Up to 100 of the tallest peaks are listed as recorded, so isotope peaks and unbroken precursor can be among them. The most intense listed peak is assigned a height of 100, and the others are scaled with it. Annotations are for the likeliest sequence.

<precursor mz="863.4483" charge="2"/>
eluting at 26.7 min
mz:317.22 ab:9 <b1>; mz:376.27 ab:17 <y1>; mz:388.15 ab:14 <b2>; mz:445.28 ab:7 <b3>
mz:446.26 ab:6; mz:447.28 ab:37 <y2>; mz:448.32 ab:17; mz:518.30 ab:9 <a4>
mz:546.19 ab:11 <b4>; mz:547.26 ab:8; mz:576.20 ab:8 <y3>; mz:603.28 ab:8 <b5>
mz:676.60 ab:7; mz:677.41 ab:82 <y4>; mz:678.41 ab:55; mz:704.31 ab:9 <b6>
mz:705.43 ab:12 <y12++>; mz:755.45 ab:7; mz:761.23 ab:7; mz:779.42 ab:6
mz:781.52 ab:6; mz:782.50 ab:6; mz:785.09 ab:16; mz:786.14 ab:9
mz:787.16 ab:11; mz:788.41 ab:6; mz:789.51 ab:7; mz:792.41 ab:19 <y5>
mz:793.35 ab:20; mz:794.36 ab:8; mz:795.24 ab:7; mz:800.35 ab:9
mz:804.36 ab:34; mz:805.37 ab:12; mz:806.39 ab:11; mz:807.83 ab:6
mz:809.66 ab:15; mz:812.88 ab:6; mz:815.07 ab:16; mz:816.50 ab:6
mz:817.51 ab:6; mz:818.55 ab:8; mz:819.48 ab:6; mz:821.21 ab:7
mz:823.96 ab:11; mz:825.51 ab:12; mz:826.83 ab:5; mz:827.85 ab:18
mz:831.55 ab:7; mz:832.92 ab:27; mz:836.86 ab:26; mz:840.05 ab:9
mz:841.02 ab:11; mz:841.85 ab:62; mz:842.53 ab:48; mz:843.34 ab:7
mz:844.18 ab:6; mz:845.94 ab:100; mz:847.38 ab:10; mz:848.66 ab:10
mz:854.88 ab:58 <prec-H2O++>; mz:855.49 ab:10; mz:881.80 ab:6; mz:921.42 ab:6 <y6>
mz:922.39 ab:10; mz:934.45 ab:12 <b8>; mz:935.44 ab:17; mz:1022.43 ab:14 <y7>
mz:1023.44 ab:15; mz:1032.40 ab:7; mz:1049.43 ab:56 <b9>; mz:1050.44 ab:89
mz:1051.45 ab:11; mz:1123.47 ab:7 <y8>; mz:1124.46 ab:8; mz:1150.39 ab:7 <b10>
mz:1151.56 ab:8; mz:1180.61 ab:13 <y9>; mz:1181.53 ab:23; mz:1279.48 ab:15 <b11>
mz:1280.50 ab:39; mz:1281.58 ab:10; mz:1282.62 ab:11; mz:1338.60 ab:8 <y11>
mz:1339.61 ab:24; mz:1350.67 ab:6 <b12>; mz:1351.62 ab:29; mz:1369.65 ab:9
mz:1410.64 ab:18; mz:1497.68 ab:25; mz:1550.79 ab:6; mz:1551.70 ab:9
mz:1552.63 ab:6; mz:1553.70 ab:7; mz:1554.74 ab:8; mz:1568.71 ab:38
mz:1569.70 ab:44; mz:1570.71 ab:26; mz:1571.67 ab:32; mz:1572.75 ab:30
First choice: [+229.1629]-SAGTGTTEDTEAK[+229.1629] - 0.99
Modified residues: a TMT 6/10/11-plex tag on the N-terminus and a TMT 6/10/11-plex tag on K13; Monoisotopic mass: 1724.8834 Da; Mass error: -0.8 ppm; Cleavages seen: 12 of 12; Protein: SAP domain-containing ribonucleoprotein (Sarnp, Q9D1J3); Residues: 187-199; Species: Mus musculus; Neutral mass: 1724.882 Da; Peptide ends: one end was not made by the enzyme; Residues the ladder does not order: none

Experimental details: Sampled organism(s): Mus musculus. Whole eyes minus lens; reduction, alkylation, ethanol-chloroform precipitation, trypsin digestion, TMT11 labelling, pooled, high-pH reversed-phase fractionation into 12 fractions, SPS-MS3 on Orbitrap Fusion Lumos. The protein sample was treated with trypsin for digestion. Instrument: Orbitrap Fusion Lumos (fragmentation by CID). Expect fragment mass errors of up to 0.5 m/z.